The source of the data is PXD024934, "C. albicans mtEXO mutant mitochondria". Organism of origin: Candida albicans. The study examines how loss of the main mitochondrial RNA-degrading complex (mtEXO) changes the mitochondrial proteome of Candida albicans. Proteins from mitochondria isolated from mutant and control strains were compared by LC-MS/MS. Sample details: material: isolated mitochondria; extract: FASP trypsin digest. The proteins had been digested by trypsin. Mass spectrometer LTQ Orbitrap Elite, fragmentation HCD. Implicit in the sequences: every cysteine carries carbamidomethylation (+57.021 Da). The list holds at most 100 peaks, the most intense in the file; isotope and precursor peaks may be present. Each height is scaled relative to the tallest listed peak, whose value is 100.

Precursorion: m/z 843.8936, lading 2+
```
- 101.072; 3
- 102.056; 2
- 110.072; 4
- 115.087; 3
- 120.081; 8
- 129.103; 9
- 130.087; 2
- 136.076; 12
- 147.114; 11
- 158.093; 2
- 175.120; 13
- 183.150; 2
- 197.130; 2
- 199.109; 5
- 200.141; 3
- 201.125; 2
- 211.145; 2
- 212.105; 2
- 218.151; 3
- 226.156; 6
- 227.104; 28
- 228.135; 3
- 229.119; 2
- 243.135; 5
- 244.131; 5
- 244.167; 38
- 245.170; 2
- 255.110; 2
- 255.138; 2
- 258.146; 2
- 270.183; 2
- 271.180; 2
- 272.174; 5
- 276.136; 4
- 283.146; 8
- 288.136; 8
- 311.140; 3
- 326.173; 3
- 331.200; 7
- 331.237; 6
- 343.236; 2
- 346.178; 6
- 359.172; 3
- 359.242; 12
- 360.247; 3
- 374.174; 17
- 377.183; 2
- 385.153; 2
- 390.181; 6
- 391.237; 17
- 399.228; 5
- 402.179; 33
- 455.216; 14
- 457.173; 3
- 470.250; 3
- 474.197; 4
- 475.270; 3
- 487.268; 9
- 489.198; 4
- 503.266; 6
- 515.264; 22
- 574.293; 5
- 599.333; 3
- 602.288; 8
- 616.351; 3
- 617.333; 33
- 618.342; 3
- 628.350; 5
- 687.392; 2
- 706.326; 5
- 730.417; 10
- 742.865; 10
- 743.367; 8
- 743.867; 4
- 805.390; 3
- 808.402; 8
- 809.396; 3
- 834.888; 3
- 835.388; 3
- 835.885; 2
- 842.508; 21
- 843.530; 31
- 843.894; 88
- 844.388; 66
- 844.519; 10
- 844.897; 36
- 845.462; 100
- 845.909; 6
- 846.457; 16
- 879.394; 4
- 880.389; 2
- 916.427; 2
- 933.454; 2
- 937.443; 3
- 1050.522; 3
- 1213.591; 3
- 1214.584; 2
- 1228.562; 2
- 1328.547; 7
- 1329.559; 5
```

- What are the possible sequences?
  #1 SDRDYLEGYNDALR 99%

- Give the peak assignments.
  - imm(E), 102.056
- imm(Y), 136.076
- y1-NH3, 158.093
- y1, 175.120
- y2-NH3, 271.180
- b3, 359.172
- y3, 359.242
- y3 iso1, 360.247
- b4-NH3, 457.173
- b4, 474.197
- y12^2, 742.865
- y12^2 iso1, 743.367
- y12^2 iso2, 743.867
- y7, 808.402
- precursor-H2O^2, 834.888
- precursor-NH3^2, 835.388
- precursor-NH3^2 iso1, 835.885
- precursor^2, 843.894
- precursor^2 iso1, 844.388
- precursor^2 iso2, 844.897
- b7, 879.394
- y8, 937.443
- y9, 1050.522
- y10, 1213.591
- y10 iso1, 1214.584
- b11, 1328.547
- b11 iso1, 1329.559

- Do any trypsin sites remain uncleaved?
  1 altogether: after R3.

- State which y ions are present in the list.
  y1, y3, y7, y8, y9, y10 and y12.

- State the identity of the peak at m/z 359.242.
  m/z 359.242 is due to y3, that is, the last 3 residues (ALR), charge 1+.

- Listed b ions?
  b3, b4, b7 and b11.